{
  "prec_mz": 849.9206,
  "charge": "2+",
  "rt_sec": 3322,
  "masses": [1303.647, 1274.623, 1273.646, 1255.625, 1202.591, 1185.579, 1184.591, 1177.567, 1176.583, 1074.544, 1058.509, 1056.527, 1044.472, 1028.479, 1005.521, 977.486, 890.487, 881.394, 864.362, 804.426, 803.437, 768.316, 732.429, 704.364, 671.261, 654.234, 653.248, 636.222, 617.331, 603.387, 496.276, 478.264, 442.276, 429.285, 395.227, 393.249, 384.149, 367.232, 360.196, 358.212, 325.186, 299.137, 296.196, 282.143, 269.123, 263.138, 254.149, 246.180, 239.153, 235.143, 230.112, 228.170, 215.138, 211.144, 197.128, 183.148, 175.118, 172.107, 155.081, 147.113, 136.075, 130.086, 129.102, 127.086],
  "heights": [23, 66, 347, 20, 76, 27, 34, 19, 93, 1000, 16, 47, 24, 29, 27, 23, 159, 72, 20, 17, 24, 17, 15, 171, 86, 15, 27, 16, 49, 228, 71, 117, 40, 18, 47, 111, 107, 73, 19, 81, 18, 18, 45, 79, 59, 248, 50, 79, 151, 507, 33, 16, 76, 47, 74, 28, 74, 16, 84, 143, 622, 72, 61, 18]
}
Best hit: VYYPGNDGTEPIFVK - 99%
Modifications: none | Elemental formula: C80H115N17O24 | Theoretical neutral mass: 1697.8301 Da | Explained intensity: 52% | Cleavages seen: 10 of 14 | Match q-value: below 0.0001 | Protein match: DUF4878 domain-containing protein (HMPREF9195_01816, A0AA87TED2) | Location: 45-59 | Observed mass: 1697.827 Da
Matched peaks:
136.075 → imm. Y
235.143 → a2
1273.646 → y12
263.138 → b2
603.387 → y5
890.487 → y8
147.113 → y1
393.249 → y3
384.149 → int PGND
1176.583 → y11
155.081 → int PG
358.212 → int PIF
246.180 → y2
130.086 → y1-NH3
129.102 → y1-H2O
269.123 → int PGN
211.144 → int PI
183.148 → int PI-CO
1005.521 → y9
1255.625 → y12-H2O
127.086 → int PG-CO
228.170 → y2-H2O
732.429 → y6

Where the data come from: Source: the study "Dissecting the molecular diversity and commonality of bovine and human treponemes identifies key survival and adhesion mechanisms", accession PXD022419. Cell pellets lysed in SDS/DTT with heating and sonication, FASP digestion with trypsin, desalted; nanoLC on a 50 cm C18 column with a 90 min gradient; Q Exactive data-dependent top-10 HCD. Enzymatic digestion was performed using trypsin. The instrument used was Q Exactive.